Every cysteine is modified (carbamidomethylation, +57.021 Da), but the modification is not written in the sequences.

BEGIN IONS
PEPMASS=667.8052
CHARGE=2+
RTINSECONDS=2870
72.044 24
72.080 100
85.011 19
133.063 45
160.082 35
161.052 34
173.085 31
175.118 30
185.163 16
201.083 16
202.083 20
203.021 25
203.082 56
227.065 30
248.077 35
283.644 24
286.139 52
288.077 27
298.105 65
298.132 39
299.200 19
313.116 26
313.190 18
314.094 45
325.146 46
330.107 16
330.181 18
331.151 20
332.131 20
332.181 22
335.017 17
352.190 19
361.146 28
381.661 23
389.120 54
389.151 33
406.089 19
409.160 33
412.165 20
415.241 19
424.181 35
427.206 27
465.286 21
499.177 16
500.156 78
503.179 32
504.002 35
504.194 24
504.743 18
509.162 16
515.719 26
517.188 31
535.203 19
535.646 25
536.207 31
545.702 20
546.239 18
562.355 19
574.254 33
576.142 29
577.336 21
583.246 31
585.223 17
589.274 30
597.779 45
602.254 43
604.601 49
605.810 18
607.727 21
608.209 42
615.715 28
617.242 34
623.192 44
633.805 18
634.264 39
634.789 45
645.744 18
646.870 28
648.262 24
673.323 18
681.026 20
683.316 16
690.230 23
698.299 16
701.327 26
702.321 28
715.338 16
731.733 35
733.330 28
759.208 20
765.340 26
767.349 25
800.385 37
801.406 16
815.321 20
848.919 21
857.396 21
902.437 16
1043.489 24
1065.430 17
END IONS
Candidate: DCLGGVVVEGENS - 0.35; another sequence or form - 0.65
Fragment assignments: 535.203 (y5); 634.264 (y6); 733.330 (y7); 389.151 (b3); 503.179 (b5); 602.254 (b6); 701.327 (b7); 800.385 (b8); 202.083 (y2-H2O); 389.120 (y4-NH3); 517.188 (y5-H2O); 617.242 (y6-NH3); 715.338 (y7-H2O); 683.316 (b7-H2O); 361.146 (a3); 72.080 (V immonium)

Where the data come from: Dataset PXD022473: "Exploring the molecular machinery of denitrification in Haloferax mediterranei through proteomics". In terms of species, the sample is from Haloferax mediterranei ATCC 33500. Sample conditions: strain: R-4 (ATCC 33500); material: membrane fraction (detergent micelles); genotype: wild type; treatment: anaerobic with 50 mM nitrate (denitrifying); time: 6 days anaerobic incubation; medium: 20% salt water with 0.5% yeast extract; extract: Triton X-100 solubilised membrane proteins; method: reversed-phase peptide LC, positive ESI QTOF, Auto MS/MS. Digestion: trypsin. Spectra were acquired by CID fragmentation.